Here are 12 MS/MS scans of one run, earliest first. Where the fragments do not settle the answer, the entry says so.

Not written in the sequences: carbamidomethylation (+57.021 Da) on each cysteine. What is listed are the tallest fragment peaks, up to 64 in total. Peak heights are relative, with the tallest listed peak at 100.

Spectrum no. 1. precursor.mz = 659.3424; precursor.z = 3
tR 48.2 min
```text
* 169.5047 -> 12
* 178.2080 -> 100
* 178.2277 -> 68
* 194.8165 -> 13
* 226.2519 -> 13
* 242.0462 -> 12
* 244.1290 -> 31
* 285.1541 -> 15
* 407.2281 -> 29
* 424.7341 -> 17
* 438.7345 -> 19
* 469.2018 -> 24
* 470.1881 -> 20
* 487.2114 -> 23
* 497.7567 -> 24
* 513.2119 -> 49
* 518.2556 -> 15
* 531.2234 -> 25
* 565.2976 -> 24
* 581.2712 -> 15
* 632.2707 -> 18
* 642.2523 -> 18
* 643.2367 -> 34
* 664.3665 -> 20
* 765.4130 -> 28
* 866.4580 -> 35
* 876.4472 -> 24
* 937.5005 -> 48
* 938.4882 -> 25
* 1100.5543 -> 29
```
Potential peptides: {"K(gg)YEKNVYATTVGTPYK": "tentative, 60%", "KYEK(gg)NVYATTVGTPYK": "speculative, 30%"}
Localization is not certain.
Annotation (first sequence): 407.2281 (y3), 565.2976 (y5), 664.3665 (y6), 765.4130 (y7), 866.4580 (y8), 937.5005 (y9), 1100.5543 (y10), 876.4472 (b6), 438.7345 (b6 2+), 424.7341 (y8-H2O 2+)

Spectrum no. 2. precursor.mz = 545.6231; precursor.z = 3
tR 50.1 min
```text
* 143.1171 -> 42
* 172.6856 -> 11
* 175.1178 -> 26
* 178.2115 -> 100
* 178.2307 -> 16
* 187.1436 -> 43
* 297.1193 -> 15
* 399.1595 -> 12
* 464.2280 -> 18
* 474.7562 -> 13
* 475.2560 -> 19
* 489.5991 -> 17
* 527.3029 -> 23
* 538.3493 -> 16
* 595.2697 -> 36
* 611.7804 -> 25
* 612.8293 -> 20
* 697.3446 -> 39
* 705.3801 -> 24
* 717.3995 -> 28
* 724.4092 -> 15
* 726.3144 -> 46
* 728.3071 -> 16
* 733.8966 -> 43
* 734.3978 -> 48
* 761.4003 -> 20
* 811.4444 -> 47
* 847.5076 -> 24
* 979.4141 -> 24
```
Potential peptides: {"LKPNTK(gg)IMMMGTR": "good, 90%", "LK(gg)PNTKIMMMGTR": "speculative, 5%"}
Localization is not certain.
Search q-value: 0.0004
Annotation (first sequence): 175.1178 (y1), 464.2280 (y4), 595.2697 (y5), 726.3144 (y6), 697.3446 (y11 2+), 761.4003 (y12 2+)

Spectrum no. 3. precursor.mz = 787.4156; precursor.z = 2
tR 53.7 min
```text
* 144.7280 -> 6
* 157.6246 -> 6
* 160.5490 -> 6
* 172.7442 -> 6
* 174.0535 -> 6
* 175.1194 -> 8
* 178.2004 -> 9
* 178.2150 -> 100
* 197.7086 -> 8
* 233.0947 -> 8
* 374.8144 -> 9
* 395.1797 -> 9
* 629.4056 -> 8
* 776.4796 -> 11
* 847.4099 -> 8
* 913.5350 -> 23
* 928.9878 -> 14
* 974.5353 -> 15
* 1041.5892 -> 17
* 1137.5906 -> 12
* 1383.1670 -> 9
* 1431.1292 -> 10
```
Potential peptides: {"FGNDVQHFK(gg)VLR": "good, 90%"}
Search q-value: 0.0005
Annotation: 175.1194 (y1), 629.4056 (y4), 776.4796 (y5), 913.5350 (y6), 1041.5892 (y7)

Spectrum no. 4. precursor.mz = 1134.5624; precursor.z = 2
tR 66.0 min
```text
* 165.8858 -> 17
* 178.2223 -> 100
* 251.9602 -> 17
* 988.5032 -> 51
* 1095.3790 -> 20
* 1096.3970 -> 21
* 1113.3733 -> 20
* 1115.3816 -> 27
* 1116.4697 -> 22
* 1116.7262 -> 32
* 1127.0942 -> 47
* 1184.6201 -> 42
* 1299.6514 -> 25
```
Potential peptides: {"MGGEAPELALDPVPQDASTK(gg)K": "tentative, 55%", "MGGEAPELALDPVPQDASTKK(gg)": "speculative, 5%", "another sequence or form": "tentative, 40%"}
Localization is not certain.
Annotation (first sequence): 988.5032 (y8), 1184.6201 (y10), 1299.6514 (y11)

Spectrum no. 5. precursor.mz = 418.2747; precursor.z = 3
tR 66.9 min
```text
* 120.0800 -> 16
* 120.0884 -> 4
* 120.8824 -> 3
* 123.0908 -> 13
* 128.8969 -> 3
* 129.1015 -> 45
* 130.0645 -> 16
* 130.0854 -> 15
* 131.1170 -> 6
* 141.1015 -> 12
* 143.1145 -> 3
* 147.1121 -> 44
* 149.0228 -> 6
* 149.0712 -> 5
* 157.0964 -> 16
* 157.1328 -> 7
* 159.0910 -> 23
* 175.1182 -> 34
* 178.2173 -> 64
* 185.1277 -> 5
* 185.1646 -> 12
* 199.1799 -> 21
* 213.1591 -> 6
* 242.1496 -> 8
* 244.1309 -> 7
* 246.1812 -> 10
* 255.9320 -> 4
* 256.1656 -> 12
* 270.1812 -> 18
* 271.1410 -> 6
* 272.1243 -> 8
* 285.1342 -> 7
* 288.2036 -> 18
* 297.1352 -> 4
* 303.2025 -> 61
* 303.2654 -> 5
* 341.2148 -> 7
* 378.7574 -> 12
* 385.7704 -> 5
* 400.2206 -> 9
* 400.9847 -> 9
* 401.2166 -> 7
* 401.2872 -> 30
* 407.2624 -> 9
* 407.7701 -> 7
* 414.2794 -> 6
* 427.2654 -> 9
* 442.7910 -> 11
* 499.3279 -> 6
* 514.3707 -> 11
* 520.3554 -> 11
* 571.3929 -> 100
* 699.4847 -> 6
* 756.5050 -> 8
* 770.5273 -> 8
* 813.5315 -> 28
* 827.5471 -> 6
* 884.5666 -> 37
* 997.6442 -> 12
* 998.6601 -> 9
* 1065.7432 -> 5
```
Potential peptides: {"VGVLAK(gg)GLLLR": "firm, 99%"}
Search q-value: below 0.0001
Annotation: 175.1182 (y1), 288.2036 (y2), 401.2872 (y3), 514.3707 (y4), 571.3929 (y5), 813.5315 (y6), 407.2624 (y6 2+), 884.5666 (y7), 442.7910 (y7 2+), 997.6442 (y8), 499.3279 (y8 2+), 157.0964 (b2), 256.1656 (b3), 129.1015 (a2), 157.1328 (int LA-CO), 185.1277 (int LA), 185.1646 (int VL-CO), 213.1591 (int VL), 270.1812 (int GVL), 427.2654 (int LAK(gg))

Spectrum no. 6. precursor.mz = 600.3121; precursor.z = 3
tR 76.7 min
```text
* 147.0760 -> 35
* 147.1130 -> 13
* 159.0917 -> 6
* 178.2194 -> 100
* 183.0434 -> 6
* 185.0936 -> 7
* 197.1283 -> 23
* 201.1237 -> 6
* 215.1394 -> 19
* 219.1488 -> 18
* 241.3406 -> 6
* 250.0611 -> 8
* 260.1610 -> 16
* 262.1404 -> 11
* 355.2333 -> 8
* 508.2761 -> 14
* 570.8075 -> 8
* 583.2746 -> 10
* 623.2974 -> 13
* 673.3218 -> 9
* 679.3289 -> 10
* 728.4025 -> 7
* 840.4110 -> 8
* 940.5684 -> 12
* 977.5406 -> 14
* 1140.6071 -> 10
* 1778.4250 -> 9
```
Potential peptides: {"EIDSTLYK(gg)NLFVDK": "good, 90%"}
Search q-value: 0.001
Annotation: 147.1130 (y1), 262.1404 (y2), 508.2761 (y4), 977.5406 (y7), 1140.6071 (y8), 570.8075 (y8 2+), 215.1394 (a2)

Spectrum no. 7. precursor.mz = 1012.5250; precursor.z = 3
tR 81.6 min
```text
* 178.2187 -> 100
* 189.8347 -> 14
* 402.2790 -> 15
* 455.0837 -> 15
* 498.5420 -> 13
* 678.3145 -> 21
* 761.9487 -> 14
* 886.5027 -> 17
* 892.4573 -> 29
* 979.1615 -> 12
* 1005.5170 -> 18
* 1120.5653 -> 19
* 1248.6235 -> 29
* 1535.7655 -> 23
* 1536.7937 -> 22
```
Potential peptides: {"KVEQDTETK(gg)ITISSLQDLTLYNPER": "fair, 70%", "K(gg)VEQDTETKITISSLQDLTLYNPER": "speculative, 20%"}
Localization is not certain.
Annotation (first sequence): 678.3145 (y5), 892.4573 (y7), 1005.5170 (y8), 1120.5653 (y9), 1248.6235 (y10), 1535.7655 (y13)

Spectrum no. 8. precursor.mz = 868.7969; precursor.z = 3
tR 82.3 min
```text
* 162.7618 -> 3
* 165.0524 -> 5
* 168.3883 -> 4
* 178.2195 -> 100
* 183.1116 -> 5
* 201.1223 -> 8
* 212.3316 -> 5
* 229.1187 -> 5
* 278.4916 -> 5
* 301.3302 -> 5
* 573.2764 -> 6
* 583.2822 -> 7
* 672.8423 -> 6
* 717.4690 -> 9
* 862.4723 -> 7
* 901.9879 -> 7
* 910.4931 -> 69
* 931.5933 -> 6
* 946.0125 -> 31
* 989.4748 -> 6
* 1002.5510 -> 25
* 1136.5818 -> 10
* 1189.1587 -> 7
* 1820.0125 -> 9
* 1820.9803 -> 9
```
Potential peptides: {"EVSDGIIAPGYEEEALTILSK(gg)KK": "tentative, 45%", "EVSDGIIAPGYEEEALTILSKK(gg)K": "tentative, 40%", "another sequence or form": "speculative, 15%"}
Localization is not certain.
Annotation (first sequence): 717.4690 (y5), 931.5933 (y7), 910.4931 (y15 2+), 946.0125 (y16 2+), 1002.5510 (y17 2+), 229.1187 (b2), 901.9879 (y15-NH3 2+), 201.1223 (a2)

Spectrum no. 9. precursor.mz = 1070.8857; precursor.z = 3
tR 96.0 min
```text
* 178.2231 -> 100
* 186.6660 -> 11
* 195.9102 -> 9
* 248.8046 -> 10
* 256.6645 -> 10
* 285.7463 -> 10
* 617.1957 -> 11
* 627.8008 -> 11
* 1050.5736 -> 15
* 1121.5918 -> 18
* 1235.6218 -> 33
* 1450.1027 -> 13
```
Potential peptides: {"SGLAIVSQHDLDQLQADAINAFGESLQK(gg)K": "tentative, 50%", "SGLAIVSQHDLDQLQADAINAFGESLQKK(gg)": "speculative, 10%", "another sequence or form": "tentative, 40%"}
Localization is not certain.
Annotation (first sequence): 1050.5736 (y8), 1235.6218 (y10), 1121.5918 (b11)

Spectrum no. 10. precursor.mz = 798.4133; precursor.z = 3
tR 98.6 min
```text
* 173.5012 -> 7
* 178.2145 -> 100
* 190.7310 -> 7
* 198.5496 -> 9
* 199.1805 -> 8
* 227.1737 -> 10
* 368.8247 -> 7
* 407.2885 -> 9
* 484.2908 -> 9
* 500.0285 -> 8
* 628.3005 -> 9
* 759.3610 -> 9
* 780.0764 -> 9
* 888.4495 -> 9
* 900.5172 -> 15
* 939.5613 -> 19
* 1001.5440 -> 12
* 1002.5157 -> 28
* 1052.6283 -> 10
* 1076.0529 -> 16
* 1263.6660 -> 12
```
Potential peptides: {"K(gg)FDLGQDVIDFTGHALALYR": "good, 90%"}
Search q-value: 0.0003
Annotation: 900.5172 (y8), 1001.5440 (y9), 1263.6660 (y11), 888.4495 (y16 2+), 1002.5157 (y18 2+), 1076.0529 (y19 2+)

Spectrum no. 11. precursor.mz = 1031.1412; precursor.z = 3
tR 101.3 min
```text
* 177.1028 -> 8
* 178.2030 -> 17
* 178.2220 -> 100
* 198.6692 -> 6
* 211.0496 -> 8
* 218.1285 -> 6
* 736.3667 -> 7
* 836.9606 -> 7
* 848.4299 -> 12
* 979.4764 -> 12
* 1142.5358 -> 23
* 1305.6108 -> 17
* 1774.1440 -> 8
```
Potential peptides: {"GFEYDGK(gg)INAWDLYYYMTQTEELK": "tentative, 60%", "another sequence or form": "tentative, 40%"}
Annotation: 848.4299 (y7), 979.4764 (y8), 1142.5358 (y9), 1305.6108 (y10), 177.1028 (a2)

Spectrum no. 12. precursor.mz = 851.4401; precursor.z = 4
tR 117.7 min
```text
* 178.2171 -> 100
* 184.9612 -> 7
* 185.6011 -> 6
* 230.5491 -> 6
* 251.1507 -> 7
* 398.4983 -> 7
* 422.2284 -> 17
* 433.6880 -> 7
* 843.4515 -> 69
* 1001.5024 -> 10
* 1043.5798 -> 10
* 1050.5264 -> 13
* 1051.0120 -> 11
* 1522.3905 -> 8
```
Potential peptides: {"IHPVSTMVK(gg)GMYGIENEVFLSLPCILNAR": "tentative, 60%", "another sequence or form": "tentative, 40%"}
Annotation: 843.4515 (y7), 422.2284 (y7 2+), 1043.5798 (y9), 251.1507 (b2), 1050.5264 (b18 2+)

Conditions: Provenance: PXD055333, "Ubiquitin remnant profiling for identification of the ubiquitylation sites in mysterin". Source species: Homo sapiens. Sample conditions: strain: HEK293T; material: cells; genotype: mysterin RING finger mutant (H4014N) overexpression; extract: K-ε-GG ubiquitin remnant peptide enrichment. Proteins were digested with trypsin. Spectra from Orbitrap Fusion Lumos, fragmentation method HCD.